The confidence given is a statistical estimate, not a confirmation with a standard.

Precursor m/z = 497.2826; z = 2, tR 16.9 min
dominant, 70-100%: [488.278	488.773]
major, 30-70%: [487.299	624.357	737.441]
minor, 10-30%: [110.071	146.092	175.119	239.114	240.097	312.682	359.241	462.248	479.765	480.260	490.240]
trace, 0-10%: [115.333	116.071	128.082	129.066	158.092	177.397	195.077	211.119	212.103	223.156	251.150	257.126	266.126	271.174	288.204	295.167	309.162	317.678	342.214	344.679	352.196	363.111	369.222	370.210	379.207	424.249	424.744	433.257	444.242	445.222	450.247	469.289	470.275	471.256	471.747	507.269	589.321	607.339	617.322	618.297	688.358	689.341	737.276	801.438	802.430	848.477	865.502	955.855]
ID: QQLHQAIR
Probability correct: 99%
Modifications: none
Mass error: -0.9 ppm
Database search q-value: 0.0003
Protein: SEA domain-containing protein (RvY_16129-2, A0A1D1VXD7)
Residues: 248-255
Taxon: Ramazzottius varieornatus
Neutral mass: 992.551 Da
Stretches of unproven order: none
Interpreted peaks: 175.119 [y1+]; 288.204 [y2+]; 359.241 [y3+]; 487.299 [y4+]; 624.357 [y5+]; 312.682 [y5++]; 737.441 [y6+]; 369.222 [y6++]; 865.502 [y7+]; 433.257 [y7++]; 257.126 [b2+]; 370.210 [b3+]; 507.269 [b4+]; 158.092 [y1-NH3+]; 271.174 [y2-NH3+]; 469.289 [y4-H2O+]; 470.275 [y4-NH3+]; 607.339 [y5-NH3+]; 848.477 [y7-NH3+]; 424.744 [y7-NH3++]; 239.114 [b2-H2O+]; 240.097 [b2-NH3+]; 352.196 [b3-H2O+]; 490.240 [b4-NH3+]; 617.322 [b5-H2O+]; 618.297 [b5-NH3+]; 309.162 [b5-H2O++]; 688.358 [b6-H2O+]; 689.341 [b6-NH3+]; 344.679 [b6-H2O++]; 801.438 [b7-H2O+]; 802.430 [b7-NH3+]; 342.214 [a3+]; 488.278 [precursor-H2O++]; 488.773 [precursor-NH3++]; 223.156 [int(LH-CO)]; 251.150 [int(LH)]; 266.126 [int(HQ)]; 379.207 [int(QLH)]; 450.247 [int(LHQA)]; 110.071 [H immonium]

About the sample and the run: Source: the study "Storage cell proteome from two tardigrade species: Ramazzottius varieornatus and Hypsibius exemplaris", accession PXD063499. Species in the dataset: Ramazzottius varieornatus and Hypsibius exemplaris. Recorded for this sample: material: storage cells; treatment: starved 48 h. enzyme=trypsin. Recorded with HCD fragmentation (instrument: Orbitrap Exploris 480).